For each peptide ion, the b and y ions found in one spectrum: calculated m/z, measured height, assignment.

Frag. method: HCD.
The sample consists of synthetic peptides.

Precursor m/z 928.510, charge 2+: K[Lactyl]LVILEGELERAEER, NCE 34
413.276  1000 b(3)
175.119  904 y(1)
314.207  792 b(2)
304.162  759 y(2)
544.770  538 y(9)^2+
1552.858  334 b(13)
771.910  268 y(13)^2+
504.241  213 y(4)
1330.660  188 y(11)
1681.901  182 b(14)
1088.533  177 y(9)
526.360  166 b(4)
660.342  164 y(5)
1217.576  123 y(10)
722.376  107 y(12)^2+
1542.812  86 y(13)
1443.744  79 y(12)
1423.816  72 b(12)
828.452  62 y(14)^2+
609.291  54 y(10)^2+

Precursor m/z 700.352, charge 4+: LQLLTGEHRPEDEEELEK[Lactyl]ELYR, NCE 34
580.309  1000 y(4)
780.425  959 y(5)
888.924  902 b(15)^2+
242.150  813 b(2)
909.468  773 y(6)
175.119  653 y(1)
451.266  593 y(3)
338.182  477 y(2)
355.234  376 b(3)
824.402  366 b(14)^2+
1009.987  245 b(17)^2+
945.466  208 b(16)^2+
1022.552  200 y(7)
390.716  166 y(5)^2+
875.429  162 b(21)^3+
695.360  156 b(12)^2+
759.881  145 b(13)^2+
1048.590  82 b(9)
1166.040  69 y(18)^2+
1151.594  61 y(8)
1110.045  57 b(18)^2+
953.955  50 y(14)^2+
673.660  47 b(17)^3+
1115.517  44 y(17)^2+
511.779  44 y(7)^2+
468.318  43 b(4)
569.366  40 b(5)

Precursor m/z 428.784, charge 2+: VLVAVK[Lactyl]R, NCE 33
644.409  1000 y(5)
545.341  613 y(4)
213.160  347 b(2)
474.303  166 y(3)
757.493  166 y(6)
175.119  158 y(1)
375.235  57 y(2)
312.228  22 b(3)
322.708  10 y(5)^2+
273.174  8 y(4)^2+
383.265  7 b(4)

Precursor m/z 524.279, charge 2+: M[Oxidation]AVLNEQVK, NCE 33
730.409  1000 y(6)
219.080  607 b(2)
318.148  524 b(3)
829.478  509 y(7)
147.113  482 y(1)
617.325  368 y(5)
503.282  232 y(4)
900.515  201 y(8)
246.181  118 y(2)
374.240  68 y(3)

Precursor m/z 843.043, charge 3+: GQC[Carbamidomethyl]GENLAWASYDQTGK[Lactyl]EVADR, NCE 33
175.119  1000 y(1)
846.432  904 y(7)
947.479  732 y(8)
589.294  506 y(5)
361.183  505 y(3)
1190.565  426 y(10)
1075.538  333 y(9)
1440.660  302 y(12)
460.251  273 y(4)
789.410  152 y(6)
290.146  142 y(2)
1353.628  127 y(11)
186.087  113 b(2)

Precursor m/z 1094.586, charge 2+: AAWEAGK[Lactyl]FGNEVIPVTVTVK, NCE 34
743.466  1000 y(7)
347.229  259 y(3)
547.345  237 y(5)
1255.726  207 y(12)
856.550  185 y(8)
458.203  162 b(4)
147.113  152 y(1)
1402.794  148 y(13)
329.161  117 b(3)
786.378  111 b(7)
246.181  91 y(2)
529.241  73 b(5)
446.297  72 y(4)
955.619  71 y(9)
1084.661  67 y(10)
1198.704  57 y(11)
1659.932  54 y(15)
933.446  48 b(8)
586.262  43 b(6)
1602.910  39 y(14)

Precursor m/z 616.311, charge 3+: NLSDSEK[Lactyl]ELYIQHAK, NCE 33
759.415  1000 y(6)
872.499  727 y(7)
1001.541  701 y(8)
596.352  692 y(5)
355.209  571 y(3)
483.267  468 y(4)
228.134  440 b(2)
147.113  410 y(1)
1201.658  353 y(9)
810.399  284 y(13)^2+
218.150  232 y(2)
601.332  165 y(9)^2+
709.370  165 y(11)^2+
315.166  142 b(3)
846.384  123 b(7)
380.211  79 y(6)^2+
766.883  75 y(12)^2+
1330.700  56 y(10)
1417.732  50 y(11)
646.268  46 b(6)
665.854  43 y(10)^2+
436.753  38 y(7)^2+
430.193  32 b(4)

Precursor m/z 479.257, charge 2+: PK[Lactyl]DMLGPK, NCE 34
860.455  1000 y(7)
660.339  718 y(6)
301.187  698 y(3)
244.166  611 y(2)
413.203  485 b(3)
544.244  307 b(4)
147.113  249 y(1)
545.312  229 y(5)
298.176  193 b(2)
414.271  188 y(4)
714.349  100 b(6)
657.328  45 b(5)
430.731  21 y(7)^2+

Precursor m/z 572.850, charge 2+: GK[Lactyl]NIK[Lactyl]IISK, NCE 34
887.556  1000 y(7)
258.145  672 b(2)
234.145  574 y(2)
660.429  551 y(5)
347.229  391 y(3)
372.188  350 b(3)
460.313  315 y(4)
773.513  295 y(6)
147.113  187 y(1)
485.272  122 b(4)
685.388  58 b(5)
798.472  46 b(6)
544.340  39 y(8)^2+
456.282  13 b(7)^2+
911.556  13 b(7)

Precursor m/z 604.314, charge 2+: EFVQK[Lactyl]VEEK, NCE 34
704.383  1000 y(5)
832.441  884 y(6)
931.509  713 y(7)
504.266  621 y(4)
147.113  581 y(1)
277.118  532 b(2)
276.155  380 y(2)
405.198  288 y(3)
466.258  61 y(7)^2+
376.187  57 b(3)
416.724  56 y(6)^2+
1078.578  38 y(8)

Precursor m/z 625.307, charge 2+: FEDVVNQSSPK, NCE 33
973.495  1000 y(9)
392.145  741 b(3)
759.400  729 y(7)
660.331  553 y(6)
277.118  474 b(2)
244.166  282 y(2)
858.468  267 y(8)
331.198  193 y(3)
1102.537  181 y(10)
418.230  145 y(4)
546.288  102 y(5)
491.214  92 b(4)
147.113  46 y(1)
590.282  13 b(5)
380.203  8 y(7)^2+
487.251  5 y(9)^2+

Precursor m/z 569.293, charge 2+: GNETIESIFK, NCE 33
623.340  1000 y(5)
294.181  961 y(2)
172.072  893 b(2)
736.424  883 y(6)
837.472  799 y(7)
494.297  761 y(4)
147.113  716 y(1)
966.514  462 y(8)
301.114  225 b(3)
407.265  135 y(3)
402.162  93 b(4)
368.716  33 y(6)^2+